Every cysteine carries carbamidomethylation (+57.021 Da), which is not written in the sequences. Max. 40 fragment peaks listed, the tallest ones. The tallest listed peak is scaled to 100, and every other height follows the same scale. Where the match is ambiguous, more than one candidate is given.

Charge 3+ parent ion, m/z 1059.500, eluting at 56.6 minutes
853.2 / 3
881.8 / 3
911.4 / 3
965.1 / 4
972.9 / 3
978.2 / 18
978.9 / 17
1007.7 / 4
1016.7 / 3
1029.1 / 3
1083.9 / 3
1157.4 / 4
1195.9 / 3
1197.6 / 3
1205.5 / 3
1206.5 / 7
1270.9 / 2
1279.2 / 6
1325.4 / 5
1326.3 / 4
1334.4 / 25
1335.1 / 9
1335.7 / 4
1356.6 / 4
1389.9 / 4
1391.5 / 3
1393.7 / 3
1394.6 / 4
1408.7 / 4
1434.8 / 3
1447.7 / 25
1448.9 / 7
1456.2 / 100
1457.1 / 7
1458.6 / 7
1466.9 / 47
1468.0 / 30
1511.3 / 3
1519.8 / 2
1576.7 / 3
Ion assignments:
y20^2: 1205.5
y21^2: 1279.2
y24^2: 1456.2
b11: 1356.6
b24^2: 1466.9
b24^3: 978.9
y22-H2O^2 or y22-NH3^2: 1335.1
ID: HQPQEFPTYVEPTN[+0.9840]DEICEAFRKDPK
Conf.: doubtful, 20%
Competing matches: HQPQEFPTYVEPTNDEICEAFR[+0.9840]KDPK - doubtful, 10%
Precursor neutral mass: 3175.478 Da

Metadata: Sample organism: Homo sapiens. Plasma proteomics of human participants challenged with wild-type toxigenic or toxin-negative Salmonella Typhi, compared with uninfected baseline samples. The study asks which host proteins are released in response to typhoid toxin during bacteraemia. The protease here was trypsin. How were the spectra acquired? On LTQ Orbitrap Elite, using CID. Fragment m/z values are accurate only to about 0.5.